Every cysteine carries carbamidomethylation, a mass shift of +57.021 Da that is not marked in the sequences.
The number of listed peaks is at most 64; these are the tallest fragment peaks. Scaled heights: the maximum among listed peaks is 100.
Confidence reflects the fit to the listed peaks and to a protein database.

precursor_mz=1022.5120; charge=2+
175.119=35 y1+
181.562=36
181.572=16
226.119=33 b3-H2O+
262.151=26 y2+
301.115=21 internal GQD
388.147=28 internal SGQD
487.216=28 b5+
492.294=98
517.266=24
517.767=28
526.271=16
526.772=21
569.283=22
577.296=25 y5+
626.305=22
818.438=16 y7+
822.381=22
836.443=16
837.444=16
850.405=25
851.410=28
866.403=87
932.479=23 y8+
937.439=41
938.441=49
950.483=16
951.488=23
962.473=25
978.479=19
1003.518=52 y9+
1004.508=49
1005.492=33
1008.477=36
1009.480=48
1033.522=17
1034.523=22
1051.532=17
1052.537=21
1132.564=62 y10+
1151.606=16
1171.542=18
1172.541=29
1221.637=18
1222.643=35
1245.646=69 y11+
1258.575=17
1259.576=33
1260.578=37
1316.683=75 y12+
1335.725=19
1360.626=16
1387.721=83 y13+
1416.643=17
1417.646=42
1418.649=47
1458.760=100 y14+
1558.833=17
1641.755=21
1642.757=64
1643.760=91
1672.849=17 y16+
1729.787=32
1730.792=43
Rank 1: VSGQDVAAALEANAK[Acetyl]SVESR
Assignment confidence: 0.90
Also possible: none
Cleavages seen: 13 of 19 | Residues the ladder does not order: V1-Q4, A14-K15, S16-E18

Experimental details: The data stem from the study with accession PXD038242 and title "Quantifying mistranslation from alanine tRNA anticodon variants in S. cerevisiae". Sample: Saccharomyces cerevisiae. Experimental condition: material: cells; medium: medium lacking leucine and uracil. Protease for the digest: trypsin. Instrument and fragmentation method: Orbitrap Eclipse, HCD.